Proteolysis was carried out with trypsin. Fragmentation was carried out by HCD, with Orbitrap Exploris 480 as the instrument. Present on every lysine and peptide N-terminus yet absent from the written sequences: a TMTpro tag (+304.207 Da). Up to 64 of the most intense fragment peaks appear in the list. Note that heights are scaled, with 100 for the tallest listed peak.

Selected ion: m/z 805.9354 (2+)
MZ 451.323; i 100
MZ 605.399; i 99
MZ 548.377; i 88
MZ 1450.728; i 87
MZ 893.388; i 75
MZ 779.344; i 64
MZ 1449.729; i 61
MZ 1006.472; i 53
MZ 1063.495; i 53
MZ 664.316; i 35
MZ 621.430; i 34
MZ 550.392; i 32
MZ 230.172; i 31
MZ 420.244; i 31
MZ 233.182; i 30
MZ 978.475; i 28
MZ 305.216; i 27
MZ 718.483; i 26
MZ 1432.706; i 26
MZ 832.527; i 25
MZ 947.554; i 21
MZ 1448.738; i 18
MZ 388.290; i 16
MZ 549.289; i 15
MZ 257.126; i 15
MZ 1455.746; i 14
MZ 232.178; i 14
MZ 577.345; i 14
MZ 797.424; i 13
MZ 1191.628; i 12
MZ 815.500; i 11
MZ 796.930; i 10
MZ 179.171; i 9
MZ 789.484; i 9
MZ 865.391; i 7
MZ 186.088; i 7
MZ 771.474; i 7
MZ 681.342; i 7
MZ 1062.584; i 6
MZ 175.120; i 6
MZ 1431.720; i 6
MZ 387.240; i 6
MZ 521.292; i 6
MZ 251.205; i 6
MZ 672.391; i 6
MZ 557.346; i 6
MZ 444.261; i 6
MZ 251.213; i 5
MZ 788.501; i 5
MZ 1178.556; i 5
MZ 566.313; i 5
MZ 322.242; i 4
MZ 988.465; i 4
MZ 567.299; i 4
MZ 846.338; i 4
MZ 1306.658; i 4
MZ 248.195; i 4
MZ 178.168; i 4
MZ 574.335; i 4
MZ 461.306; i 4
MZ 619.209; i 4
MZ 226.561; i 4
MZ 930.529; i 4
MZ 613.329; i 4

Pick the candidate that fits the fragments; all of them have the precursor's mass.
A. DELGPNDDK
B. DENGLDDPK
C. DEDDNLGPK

Final answer: C, DEDDNLGPK. Compare the matched b and y ions: 5 for A, 7 for B and 15 for C.

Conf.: 99%
Identified fragments:
451.323	y1
605.399	y3
548.377	y2
893.388	b5
779.344	b4
1006.472	b6
1063.495	b7
664.316	b3
420.244	b1
978.475	a6
305.216	intact tag
718.483	y4
832.527	y5
947.554	y6
549.289	b2
797.424	precursor-NH3(2+)
1191.628	y8
815.500	y5-NH3
796.930	precursor-H2O(2+)
865.391	a5
1062.584	y7
521.292	a2
988.465	b6-H2O
930.529	y6-NH3